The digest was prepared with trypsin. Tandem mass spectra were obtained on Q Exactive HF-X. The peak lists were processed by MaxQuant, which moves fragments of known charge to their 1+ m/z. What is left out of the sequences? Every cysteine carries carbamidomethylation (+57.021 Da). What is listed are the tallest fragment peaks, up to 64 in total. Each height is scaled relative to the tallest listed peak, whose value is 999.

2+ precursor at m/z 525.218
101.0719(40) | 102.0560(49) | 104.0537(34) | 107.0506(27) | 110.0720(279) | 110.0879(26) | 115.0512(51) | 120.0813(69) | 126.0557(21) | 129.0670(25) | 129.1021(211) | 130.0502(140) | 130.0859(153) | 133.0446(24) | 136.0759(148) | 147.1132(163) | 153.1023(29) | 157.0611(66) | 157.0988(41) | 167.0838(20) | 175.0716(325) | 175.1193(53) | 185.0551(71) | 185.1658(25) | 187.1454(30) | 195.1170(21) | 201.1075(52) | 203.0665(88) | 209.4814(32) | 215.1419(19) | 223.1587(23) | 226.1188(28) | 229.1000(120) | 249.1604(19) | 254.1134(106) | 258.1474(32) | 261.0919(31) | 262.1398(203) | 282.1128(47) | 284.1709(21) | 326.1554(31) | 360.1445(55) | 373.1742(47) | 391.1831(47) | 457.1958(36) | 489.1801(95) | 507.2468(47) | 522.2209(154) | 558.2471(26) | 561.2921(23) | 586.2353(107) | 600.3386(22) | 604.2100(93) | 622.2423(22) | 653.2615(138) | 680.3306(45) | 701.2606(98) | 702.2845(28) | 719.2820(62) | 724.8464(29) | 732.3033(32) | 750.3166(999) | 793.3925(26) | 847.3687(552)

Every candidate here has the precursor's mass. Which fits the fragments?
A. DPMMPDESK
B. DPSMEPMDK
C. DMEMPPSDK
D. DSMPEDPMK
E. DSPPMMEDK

Choice E, DSPPMMEDK.

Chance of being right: 99%
Matched peaks: 147.1132 = y1 | 262.1398 = y2 | 391.1831 = y3 | 522.2209 = y4 | 653.2615 = y5 | 750.3166 = y6 | 847.3687 = y7 | 203.0665 = b2 | 129.1021 = y1-H2O | 130.0859 = y1-NH3 | 373.1742 = y3-H2O | 732.3033 = y6-H2O | 185.0551 = b2-H2O | 175.0716 = a2 | 201.1075 = int. PM-CO | 229.1000 = int. PM | 261.0919 = int. ME | 326.1554 = int. PPM | 457.1958 = int. PPMM | 489.1801 = int. PMME | 586.2353 = int. PPMME | 604.2100 = int. PMMED | 701.2606 = int. PPMMED | 102.0560 = E immonium | 104.0537 = M immonium